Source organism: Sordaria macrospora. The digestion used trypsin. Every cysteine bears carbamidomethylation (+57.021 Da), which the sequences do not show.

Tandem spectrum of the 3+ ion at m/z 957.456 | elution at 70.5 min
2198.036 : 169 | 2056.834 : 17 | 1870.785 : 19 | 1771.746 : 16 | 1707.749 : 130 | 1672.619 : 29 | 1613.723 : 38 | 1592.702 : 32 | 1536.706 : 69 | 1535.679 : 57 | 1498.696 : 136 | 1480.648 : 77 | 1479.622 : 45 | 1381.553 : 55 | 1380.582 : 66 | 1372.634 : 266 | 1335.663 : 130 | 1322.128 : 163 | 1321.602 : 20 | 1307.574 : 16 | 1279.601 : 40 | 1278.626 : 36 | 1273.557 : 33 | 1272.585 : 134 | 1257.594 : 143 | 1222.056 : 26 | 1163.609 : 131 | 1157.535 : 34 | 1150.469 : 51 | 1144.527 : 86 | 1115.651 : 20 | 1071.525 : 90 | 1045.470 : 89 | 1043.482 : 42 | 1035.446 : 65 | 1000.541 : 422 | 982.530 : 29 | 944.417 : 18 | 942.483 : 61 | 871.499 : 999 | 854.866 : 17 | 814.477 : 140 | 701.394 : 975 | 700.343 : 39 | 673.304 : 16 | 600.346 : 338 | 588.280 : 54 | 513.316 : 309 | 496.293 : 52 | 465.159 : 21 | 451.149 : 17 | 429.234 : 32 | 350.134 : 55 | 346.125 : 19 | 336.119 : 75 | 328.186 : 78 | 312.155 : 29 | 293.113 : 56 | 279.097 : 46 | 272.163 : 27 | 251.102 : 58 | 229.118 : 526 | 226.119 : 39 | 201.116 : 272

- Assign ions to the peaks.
    871.499 y8
  701.394 y6
  229.118 b2
  1000.541 y9
  600.346 y5
  513.316 y4
  1372.634 b11
  2198.036 y18
  1257.594 b10
  814.477 y7
  1498.696 y13
  1163.609 y10
  1335.663 y12
  1707.749 b14
  1071.525 b9
  328.186 b3
  336.119 int(DYG)
  942.483 b8
  251.102 int(DY-CO)
  1535.679 b12
  293.113 int(YE)
  350.134 int(YEG)
  496.293 y4-NH3
  279.097 int(DY)
  226.119 int(PQ)
  1613.723 y14
  1278.626 y11
  1592.702 b13
  429.234 b4
  982.530 y9-H2O
  465.159 int(GDYE)
  1321.602 y22²⁺
  1870.785 b15
  346.125 int(TED)
  673.304 b6

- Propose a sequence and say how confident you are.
  VEVTEDIREWDYGDYEGITSPQIR (very high)

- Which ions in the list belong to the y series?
  y4, y5, y6, y7, y8, y9, y10, y11, y12, y13, y14, y18 and y22.